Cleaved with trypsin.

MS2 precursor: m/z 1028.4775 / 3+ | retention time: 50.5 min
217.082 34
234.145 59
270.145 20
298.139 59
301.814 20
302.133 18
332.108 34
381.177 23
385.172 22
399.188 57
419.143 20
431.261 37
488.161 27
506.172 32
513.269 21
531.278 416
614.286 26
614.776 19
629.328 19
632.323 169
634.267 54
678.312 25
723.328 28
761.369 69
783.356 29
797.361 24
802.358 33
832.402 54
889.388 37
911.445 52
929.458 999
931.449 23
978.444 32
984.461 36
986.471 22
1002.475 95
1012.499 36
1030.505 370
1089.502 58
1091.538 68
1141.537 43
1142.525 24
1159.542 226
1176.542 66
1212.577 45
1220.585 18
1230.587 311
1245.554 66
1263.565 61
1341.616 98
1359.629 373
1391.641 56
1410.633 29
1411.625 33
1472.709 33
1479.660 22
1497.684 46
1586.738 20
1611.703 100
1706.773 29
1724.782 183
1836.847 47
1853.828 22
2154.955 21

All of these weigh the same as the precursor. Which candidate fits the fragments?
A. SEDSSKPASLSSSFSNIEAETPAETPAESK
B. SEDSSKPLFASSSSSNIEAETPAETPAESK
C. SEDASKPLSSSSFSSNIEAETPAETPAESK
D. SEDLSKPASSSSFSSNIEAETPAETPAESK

Pick A, SEDSSKPASLSSSFSNIEAETPAETPAESK. b and y ions with a match: 30 for A, 23 for B, 23 for C and 24 for D.

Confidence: very high
Matched peaks: 234.145 = y2, 531.278 = y5, 632.323 = y6, 761.369 = y7, 832.402 = y8, 929.458 = y9, 1030.505 = y10, 1159.542 = y11, 1230.587 = y12, 1359.629 = y13, 1472.709 = y14, 1586.738 = y15, 1141.537 = y22²⁺, 217.082 = b2, 332.108 = b3, 419.143 = b4, 506.172 = b5, 634.267 = b6, 802.358 = b8, 889.388 = b9, 1002.475 = b10, 1089.502 = b11, 1176.542 = b12, 1263.565 = b13, 1410.633 = b14, 1497.684 = b15, 1611.703 = b16, 1724.782 = b17, 1853.828 = b18, 2154.955 = b21, 513.269 = y5-H2O, 911.445 = y9-H2O, 1012.499 = y10-H2O, 1142.525 = y11-NH3, 1212.577 = y12-H2O, 1341.616 = y13-H2O, 488.161 = b5-H2O, 984.461 = b10-H2O, 1245.554 = b13-H2O, 1479.660 = b15-H2O, 797.361 = b16-H2O²⁺, 1706.773 = b17-H2O, 270.145 = internal TPA, 298.139 = internal PAE, 302.133 = internal AET, 385.172 = internal PAES, 399.188 = internal AETP, 1411.625 = b14+i